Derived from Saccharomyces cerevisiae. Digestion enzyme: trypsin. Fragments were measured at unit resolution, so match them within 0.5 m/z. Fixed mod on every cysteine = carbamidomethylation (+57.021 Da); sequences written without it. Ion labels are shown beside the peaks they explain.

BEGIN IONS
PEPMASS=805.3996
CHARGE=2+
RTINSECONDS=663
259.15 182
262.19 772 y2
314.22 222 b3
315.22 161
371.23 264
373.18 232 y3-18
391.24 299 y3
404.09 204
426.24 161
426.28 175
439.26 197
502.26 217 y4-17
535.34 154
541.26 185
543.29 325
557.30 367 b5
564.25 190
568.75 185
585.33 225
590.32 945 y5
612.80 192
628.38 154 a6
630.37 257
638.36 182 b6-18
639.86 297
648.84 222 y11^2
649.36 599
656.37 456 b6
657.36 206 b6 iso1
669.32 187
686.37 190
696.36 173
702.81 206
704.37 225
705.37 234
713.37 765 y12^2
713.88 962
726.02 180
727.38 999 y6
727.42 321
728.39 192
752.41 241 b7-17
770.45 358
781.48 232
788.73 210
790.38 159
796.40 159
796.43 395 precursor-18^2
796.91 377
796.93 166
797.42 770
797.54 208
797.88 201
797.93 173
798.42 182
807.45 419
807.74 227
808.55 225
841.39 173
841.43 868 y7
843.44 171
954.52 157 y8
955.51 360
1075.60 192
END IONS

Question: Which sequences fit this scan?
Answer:
1. AIEQDVINHAQESR | secure